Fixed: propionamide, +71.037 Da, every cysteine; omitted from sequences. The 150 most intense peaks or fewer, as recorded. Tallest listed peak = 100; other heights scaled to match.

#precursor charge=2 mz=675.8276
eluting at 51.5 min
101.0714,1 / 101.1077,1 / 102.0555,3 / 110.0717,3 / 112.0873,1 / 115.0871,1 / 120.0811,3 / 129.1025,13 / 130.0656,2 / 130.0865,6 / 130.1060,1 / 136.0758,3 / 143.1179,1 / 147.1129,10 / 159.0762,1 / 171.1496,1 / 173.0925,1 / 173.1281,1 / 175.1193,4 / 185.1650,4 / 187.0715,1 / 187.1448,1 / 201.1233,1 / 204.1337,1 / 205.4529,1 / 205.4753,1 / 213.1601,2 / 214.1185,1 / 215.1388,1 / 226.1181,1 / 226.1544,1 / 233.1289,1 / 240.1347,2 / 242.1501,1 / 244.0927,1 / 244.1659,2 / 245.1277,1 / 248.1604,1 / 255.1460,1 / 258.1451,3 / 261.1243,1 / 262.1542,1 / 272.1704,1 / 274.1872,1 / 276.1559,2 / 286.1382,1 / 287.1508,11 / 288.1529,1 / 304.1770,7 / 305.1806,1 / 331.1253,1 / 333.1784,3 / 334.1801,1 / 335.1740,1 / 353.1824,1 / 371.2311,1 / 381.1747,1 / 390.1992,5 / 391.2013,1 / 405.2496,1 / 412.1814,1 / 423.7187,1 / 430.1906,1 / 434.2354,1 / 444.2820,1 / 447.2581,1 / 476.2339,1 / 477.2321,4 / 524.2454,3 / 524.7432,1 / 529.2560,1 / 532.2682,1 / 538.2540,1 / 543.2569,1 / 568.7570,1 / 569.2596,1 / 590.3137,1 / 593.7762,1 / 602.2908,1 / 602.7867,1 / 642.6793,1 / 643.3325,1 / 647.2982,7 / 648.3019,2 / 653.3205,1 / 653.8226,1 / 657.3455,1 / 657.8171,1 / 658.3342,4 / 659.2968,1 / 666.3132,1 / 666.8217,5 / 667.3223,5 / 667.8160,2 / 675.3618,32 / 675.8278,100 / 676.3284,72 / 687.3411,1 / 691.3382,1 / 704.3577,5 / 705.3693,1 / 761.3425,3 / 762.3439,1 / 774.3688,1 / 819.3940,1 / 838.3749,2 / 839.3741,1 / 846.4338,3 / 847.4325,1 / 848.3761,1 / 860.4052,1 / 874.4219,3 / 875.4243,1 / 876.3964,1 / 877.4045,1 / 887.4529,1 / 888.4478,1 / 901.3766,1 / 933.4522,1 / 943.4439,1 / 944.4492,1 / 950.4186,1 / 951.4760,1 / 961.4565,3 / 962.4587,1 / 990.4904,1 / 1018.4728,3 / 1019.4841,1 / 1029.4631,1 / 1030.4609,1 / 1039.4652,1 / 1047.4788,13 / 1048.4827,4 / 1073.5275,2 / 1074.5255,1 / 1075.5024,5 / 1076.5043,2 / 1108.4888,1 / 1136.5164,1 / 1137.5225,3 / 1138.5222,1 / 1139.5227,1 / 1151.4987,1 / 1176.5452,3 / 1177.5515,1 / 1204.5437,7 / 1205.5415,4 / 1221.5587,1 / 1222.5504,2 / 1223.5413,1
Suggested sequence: FRPMDNLSGGEK, 0.99
PTMs: none
Molecular formula: C57H91N17O19S
Theoretical neutral mass: 1349.6398 Da
Intensity explained: 74%
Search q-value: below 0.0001
Protein: Structural maintenance of chromosomes protein 1A (SMC1A, Q14683)
Residues: 1122-1133
Taxon: Homo sapiens
Precursor neutral mass: 1349.641 Da
Residues the ladder does not order: none
Identified fragments: imm. K (101.11), imm. E (102.06), imm. R-NH3 (112.09), imm. F (120.08), y1-H2O (129.10), y1-NH3 (130.09), y1-H2O+i (130.11), y1 (147.11), int GE-CO (159.08), int LS-CO (173.13), int GE (187.07), int LS (201.12), int GGE (244.09), y2-H2O (258.15), y2 (276.16), b2-NH3 (287.15), b2-NH3+i (288.15), b2 (304.18), b2+i (305.18), int SGGE (331.13), y3 (333.18), y3+i (334.18), b6(2+) (381.17), y4 (390.20), y4+i (391.20), int DNLS (430.19), y5 (477.23), y10(2+) (524.25), y10(2+)+i (524.74), b4 (532.27), b10(2+) (538.25), y6 (590.31), b11-H2O(2+) (593.78), y11(2+) (602.29), y11(2+)+i (602.79), b5 (647.30), b5+i (648.30), precursor-H2O(2+) (666.82), precursor-NH3(2+) (667.32), precursor(2+) (675.83), precursor(2+)+i (676.33), y7 (704.36), b6 (761.34), b6+i (762.34), y8 (819.39), a7 (846.43), a7+i (847.43), b7 (874.42), b7+i (875.42), b8-H2O (943.44), b8-H2O+i (944.45), y9 (950.42), b8 (961.46), b8+i (962.46), a9 (990.49), b9 (1018.47), b9+i (1019.48), y10-H2O (1029.46), y10-H2O+i (1030.46), y10 (1047.48), y10+i (1048.48), b10 (1075.50), b10+i (1076.50), a11 (1176.55), a11+i (1177.55), b11 (1204.54), b11+i (1205.54)

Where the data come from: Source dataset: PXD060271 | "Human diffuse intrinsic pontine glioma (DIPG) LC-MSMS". The sample is from Homo sapiens. Enzymatic digestion was performed using trypsin. Acquisition details: instrument Q Exactive HF, fragmentation HCD.